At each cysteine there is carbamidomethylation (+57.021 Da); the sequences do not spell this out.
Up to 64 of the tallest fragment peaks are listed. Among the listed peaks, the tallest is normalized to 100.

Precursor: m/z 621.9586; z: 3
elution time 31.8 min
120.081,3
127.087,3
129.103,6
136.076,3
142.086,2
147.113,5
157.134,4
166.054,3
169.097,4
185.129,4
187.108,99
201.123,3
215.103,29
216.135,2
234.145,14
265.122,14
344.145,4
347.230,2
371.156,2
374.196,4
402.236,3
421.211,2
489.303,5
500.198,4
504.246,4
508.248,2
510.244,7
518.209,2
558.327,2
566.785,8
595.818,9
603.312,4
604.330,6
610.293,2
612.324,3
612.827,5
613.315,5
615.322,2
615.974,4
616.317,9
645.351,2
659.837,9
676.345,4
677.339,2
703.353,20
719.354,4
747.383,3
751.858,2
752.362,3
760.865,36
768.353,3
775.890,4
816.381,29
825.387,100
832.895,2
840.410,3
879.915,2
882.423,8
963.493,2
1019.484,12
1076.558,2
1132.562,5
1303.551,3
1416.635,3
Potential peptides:
#1 DVEDSSVIHYDDAAISK (firm, 99%)
Molecular formula: C79H122N20O32 | Calculated mass: 1862.8534 Da | Neutral mass: 1862.854 Da | Order not shown by the fragments: D1-V2
Labelled peaks: 147.113 -> y(1), 234.145 -> y(2), 347.230 -> y(3), 489.303 -> y(5), 604.330 -> y(6), 719.354 -> y(7), 882.423 -> y(8), 1019.484 -> y(9), 510.244 -> y(9)²⁺, 1132.562 -> y(10), 566.785 -> y(10)²⁺, 616.317 -> y(11)²⁺, 659.837 -> y(12)²⁺, 703.353 -> y(13)²⁺, 760.865 -> y(14)²⁺, 825.387 -> y(15)²⁺, 215.103 -> b(2), 344.145 -> b(3), 129.103 -> y(1)-H2O, 216.135 -> y(2)-H2O, 201.123 -> y(4)-NH3²⁺, 751.858 -> y(14)-H2O²⁺, 816.381 -> y(15)-H2O²⁺, 187.108 -> a(2), 157.134 -> int AI-CO, 185.129 -> int AI, 136.076 -> imm. Y, 752.362 -> y(14)-H2O²⁺ 13C

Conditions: Sample details: run type: standard. Fragmentation used: HCD. Origin: chemical peptide synthesis.